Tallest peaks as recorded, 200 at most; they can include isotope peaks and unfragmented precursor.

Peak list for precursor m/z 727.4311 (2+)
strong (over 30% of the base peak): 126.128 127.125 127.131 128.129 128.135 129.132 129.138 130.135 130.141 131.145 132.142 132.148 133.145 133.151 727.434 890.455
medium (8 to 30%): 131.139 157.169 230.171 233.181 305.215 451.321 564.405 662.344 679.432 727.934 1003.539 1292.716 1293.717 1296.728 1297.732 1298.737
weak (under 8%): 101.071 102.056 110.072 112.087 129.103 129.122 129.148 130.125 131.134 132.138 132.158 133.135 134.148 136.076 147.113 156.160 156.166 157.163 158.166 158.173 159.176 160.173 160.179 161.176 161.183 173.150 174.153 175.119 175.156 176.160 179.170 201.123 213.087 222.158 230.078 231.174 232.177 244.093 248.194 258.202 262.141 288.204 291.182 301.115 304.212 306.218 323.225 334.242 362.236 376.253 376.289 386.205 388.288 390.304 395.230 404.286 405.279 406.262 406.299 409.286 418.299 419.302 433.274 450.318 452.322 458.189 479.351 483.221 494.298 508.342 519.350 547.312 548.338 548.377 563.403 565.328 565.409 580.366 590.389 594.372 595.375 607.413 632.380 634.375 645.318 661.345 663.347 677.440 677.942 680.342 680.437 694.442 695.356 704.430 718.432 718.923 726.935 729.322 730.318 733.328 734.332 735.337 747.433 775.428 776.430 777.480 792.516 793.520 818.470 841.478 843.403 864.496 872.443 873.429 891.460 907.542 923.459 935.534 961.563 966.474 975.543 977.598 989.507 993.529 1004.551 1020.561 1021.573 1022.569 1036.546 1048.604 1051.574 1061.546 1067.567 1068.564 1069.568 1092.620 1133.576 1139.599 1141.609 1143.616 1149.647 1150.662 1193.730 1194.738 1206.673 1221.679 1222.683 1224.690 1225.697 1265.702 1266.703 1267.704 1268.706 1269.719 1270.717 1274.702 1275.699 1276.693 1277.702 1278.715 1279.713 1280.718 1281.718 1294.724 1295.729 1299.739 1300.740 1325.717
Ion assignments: 451.321 y1; 564.405 y2; 679.432 y3; 792.516 y4; 907.542 y5; 1092.620 y7; 362.236 b1; 433.274 b2; 547.312 b3; 662.344 b4; 775.428 b5; 890.455 b6; 1003.539 b7; 645.318 b4-NH3; 872.443 b6-H2O; 873.429 b6-NH3; 334.242 a1; 405.279 a2; 747.433 a5; 975.543 a7; 718.923 precursor-NH3^2+; 727.434 precursor^2+; 230.078 int ND; 301.115 int AND; 458.189 int NDLD; 305.215 tag ion; 126.128 reporter; 127.125 reporter; 127.131 reporter; 128.129 reporter; 128.135 reporter; 129.132 reporter; 129.138 reporter; 130.135 reporter; 130.141 reporter; 131.134 reporter; 131.139 reporter; 131.145 reporter; 132.138 reporter; 132.142 reporter; 132.148 reporter; 133.145 reporter; 133.151 reporter; 134.148 reporter; 306.218 tag ion iso1; 452.322 y1 iso1; 565.409 y2 iso1; 663.347 b4 iso1; 680.437 y3 iso1; 727.934 precursor^2+ iso1; 776.430 b5 iso1; 793.520 y4 iso1; 891.460 b6 iso1; 1004.551 b7 iso1
Peptide candidates:
1. (tmtpro)-GANDLDIK(tmtpro): near certain, 99%
PTMs: a TMTpro tag on the N-terminus and a TMTpro tag on K8
Chemical formula: C51[13C]14H110N12[15N]4O20
Precursor mass error: +3.0 ppm
Intensity explained: 80%
Backbone bonds with an ion: 7 of 7
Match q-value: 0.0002
Species: Homo sapiens
Observed mass: 1452.848 Da

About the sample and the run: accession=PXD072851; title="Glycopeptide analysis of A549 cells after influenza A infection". Digestion: trypsin. Fragmentation: HCD.